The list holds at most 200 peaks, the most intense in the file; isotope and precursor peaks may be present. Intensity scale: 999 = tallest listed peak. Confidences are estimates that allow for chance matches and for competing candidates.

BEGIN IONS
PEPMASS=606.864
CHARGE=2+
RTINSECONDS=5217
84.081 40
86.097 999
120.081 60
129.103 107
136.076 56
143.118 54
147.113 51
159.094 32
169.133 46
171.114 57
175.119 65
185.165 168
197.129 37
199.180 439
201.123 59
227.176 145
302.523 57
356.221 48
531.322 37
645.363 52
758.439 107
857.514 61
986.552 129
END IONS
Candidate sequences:
1. LLEVLNGLVDK: 0.99
Matched intensity: 80%
Bonds covered: 6 of 10
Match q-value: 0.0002
Measured neutral mass: 1211.713 Da
Residues whose order the peaks leave open: G7-D10
Peak labels: 84.081 (imm(K-17)), 86.097 (imm(L/I)), 129.103 (y1-18), 143.118 (int GL-28), 147.113 (y1), 171.114 (int GL), 199.180 (a2), 227.176 (b2), 356.221 (b3), 531.322 (y5), 645.363 (y6), 758.439 (y7), 857.514 (y8), 986.552 (y9)

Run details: The sample material stems from Microbacterium sp. Conditions of this sample: strain: HG3. Protein digestion was performed with trypsin. The instrument in this experiment was Q Exactive HF.